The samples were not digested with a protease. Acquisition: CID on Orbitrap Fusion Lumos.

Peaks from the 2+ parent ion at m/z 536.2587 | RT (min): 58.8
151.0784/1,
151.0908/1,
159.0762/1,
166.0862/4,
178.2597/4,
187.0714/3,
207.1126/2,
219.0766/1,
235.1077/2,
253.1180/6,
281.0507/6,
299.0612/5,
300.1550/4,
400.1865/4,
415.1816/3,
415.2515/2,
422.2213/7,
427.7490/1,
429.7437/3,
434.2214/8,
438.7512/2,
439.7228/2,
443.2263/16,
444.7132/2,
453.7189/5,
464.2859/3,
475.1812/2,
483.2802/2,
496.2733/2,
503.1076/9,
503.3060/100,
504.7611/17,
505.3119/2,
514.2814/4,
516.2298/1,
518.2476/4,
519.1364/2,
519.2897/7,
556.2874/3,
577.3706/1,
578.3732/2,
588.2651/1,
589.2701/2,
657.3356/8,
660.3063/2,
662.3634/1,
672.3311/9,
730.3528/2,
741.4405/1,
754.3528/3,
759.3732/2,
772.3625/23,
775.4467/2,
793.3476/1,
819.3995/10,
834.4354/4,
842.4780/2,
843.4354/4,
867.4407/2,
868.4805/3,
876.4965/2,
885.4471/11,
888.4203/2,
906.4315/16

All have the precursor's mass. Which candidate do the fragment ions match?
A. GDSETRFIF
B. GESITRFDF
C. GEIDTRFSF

Candidate C.

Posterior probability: 0.99
Explained peaks: 166.0862 = y1+; 253.1180 = y2+; 400.1865 = y3+; 556.2874 = y4+; 657.3356 = y5+; 772.3625 = y6+; 885.4471 = y7+; 443.2263 = y7++; 187.0714 = b2+; 300.1550 = b3+; 415.1816 = b4+; 516.2298 = b5+; 672.3311 = b6+; 819.3995 = b7+; 906.4315 = b8+; 453.7189 = b8++; 235.1077 = y2-H2O+; 754.3528 = y6-H2O+; 867.4407 = y7-H2O+; 434.2214 = y7-H2O++; 888.4203 = b8-H2O+; 444.7132 = b8-H2O++; 159.0762 = a2+